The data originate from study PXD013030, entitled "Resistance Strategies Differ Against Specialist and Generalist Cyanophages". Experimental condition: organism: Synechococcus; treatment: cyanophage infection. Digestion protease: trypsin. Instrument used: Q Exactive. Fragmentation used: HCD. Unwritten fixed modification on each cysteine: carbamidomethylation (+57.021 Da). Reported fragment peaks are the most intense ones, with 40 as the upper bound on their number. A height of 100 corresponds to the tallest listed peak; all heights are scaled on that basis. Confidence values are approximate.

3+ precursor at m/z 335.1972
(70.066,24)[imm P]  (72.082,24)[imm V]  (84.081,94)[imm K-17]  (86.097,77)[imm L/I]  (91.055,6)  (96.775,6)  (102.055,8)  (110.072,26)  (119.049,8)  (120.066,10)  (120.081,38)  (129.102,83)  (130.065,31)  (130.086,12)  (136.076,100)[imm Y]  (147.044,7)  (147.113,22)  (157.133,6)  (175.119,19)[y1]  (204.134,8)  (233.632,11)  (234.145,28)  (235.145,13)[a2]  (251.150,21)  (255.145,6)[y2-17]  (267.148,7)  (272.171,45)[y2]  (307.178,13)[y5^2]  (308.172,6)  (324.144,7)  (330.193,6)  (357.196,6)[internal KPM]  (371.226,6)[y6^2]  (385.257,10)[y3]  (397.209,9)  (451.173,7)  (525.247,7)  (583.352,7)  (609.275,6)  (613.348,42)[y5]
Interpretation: YVKPMLPR
ID confidence: 99%
Next best: none
Mods: none | Theoretical neutral mass: 1002.5685 Da | Precursor mass error: +1.3 ppm | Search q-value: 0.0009 | Observed mass: 1002.570 Da | Residues whose order the peaks leave open: Y1-V2, P4-M5